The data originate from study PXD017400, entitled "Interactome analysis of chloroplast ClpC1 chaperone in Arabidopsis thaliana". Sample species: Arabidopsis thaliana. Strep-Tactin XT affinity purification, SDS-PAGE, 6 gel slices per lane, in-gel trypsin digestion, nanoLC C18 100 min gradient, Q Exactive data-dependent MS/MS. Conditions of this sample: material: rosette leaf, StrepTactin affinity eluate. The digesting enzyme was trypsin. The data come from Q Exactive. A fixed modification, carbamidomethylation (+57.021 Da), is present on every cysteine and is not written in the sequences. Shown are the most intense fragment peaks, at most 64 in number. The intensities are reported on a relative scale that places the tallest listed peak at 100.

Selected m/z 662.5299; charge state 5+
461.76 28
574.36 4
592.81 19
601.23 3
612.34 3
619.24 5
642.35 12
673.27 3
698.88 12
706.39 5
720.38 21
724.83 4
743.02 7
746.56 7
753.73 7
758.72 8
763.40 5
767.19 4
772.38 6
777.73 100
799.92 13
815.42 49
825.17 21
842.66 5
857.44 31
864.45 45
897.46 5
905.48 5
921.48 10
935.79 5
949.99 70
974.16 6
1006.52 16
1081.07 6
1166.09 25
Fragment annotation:
* 461.76 = y7++
* 592.81 = y9++ +FD
* 642.35 = y10++ +V
* 698.88 = y11++ +I
* 799.92 = y13++ +SD
* 857.44 = y14++ +D
* 921.48 = y15++ +K
* 949.99 = y16++ +G
* 1006.52 = y17++ +L
* 720.38 = y18+++ +F
* 758.72 = y19+++ +D
* 1166.09 = y20++ +G
* 777.73 = y20+++
* 815.42 = y21+++ +I
* 864.45 = y22+++ +F
* 897.46 = y23+++ +V
* 974.16 = y25+++ +DD
* 619.24 = b6+
* 905.48 = y7-NH3+
* 601.23 = b6-H2O+
Top candidate: SGMIDDVFIGDFLGKDSDIVFDYRQKATR
Certainty: firm
Calculated monoisotopic mass: 3307.6183 Da
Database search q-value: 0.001
Measured neutral mass: 3307.613 Da